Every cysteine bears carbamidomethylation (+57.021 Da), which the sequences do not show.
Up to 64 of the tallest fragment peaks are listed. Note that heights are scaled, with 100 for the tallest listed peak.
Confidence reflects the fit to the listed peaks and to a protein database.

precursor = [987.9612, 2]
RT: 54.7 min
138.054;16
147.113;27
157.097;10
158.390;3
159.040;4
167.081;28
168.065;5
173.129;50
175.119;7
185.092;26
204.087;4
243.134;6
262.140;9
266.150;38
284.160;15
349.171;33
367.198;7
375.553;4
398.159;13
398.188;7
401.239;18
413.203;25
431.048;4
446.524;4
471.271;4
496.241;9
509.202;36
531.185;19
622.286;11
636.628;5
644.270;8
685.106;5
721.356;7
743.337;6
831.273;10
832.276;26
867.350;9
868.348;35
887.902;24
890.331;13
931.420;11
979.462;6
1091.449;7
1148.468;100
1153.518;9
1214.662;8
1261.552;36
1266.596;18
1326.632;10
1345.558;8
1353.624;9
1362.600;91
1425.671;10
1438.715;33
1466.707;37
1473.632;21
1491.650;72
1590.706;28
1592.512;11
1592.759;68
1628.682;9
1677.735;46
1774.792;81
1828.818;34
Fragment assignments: -
Best candidate: none found
Measured neutral mass: 1973.908 Da

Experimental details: The sample analysed here came from Schistosoma mansoni. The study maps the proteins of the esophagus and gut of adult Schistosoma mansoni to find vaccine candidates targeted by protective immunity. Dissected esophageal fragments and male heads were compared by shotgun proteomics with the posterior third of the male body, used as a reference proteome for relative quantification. The sample: material: esophageal fragment; time: adult, 45 days after mouse infection. Proteins were proteolysed with trypsin.